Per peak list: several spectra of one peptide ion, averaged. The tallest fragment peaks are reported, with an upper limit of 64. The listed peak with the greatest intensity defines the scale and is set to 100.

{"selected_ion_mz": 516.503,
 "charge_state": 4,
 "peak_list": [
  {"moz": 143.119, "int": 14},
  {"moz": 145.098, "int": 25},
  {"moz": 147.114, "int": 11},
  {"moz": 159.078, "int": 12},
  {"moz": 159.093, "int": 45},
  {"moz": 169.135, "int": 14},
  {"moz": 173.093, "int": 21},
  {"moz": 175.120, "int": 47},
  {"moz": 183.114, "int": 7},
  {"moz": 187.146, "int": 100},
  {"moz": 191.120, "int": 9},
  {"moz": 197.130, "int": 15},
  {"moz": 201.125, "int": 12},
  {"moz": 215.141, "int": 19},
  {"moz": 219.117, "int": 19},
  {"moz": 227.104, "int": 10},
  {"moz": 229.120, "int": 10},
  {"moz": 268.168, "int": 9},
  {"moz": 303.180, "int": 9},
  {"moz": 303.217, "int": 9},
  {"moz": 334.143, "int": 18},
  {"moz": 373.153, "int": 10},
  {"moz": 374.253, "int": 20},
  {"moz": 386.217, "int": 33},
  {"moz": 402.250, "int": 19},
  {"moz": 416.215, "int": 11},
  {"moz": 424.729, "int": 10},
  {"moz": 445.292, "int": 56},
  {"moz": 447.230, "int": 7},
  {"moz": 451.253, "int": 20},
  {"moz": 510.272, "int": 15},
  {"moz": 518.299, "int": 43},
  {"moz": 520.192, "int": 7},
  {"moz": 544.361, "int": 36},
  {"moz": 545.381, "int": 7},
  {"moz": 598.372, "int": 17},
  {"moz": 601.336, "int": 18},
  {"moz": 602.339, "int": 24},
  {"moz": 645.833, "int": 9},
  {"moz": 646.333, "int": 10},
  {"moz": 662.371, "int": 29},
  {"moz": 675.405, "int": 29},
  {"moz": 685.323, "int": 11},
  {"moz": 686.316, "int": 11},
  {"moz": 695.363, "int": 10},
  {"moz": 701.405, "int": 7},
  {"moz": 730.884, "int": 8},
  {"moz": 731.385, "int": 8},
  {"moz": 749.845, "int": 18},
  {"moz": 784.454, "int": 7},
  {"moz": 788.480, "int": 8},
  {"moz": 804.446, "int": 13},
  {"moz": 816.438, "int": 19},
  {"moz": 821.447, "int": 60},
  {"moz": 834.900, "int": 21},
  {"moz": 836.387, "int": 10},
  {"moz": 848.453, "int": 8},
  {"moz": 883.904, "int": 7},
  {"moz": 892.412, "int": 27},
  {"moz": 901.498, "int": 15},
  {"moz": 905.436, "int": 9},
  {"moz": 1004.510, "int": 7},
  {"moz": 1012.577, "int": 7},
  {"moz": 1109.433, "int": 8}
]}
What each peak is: 175.120: y1 +R, 303.217: y2 +K, 374.253: y3 +A, 445.292: y4 +A, 544.361: y5 +V, 675.405: y6 +M, 804.446: y7 +E, 901.498: y8 +P, 451.253: y8^2+, 173.093: b2 +AT, 268.168: b3-18, 145.098: a2
Peptide: ATIDGLENM[+15.9949]NSPEMVAAKR (prob. 99%)
Modifications: oxidation on M9
Calculated mass: 2061.9823 Da
Share of listed intensity explained: 26%
Protein match: Small ribosomal subunit protein uS5 (rpsE, P0A7W1)
Organism: Escherichia coli

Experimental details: The sample material stems from Escherichia coli. Fragmentation = HCD.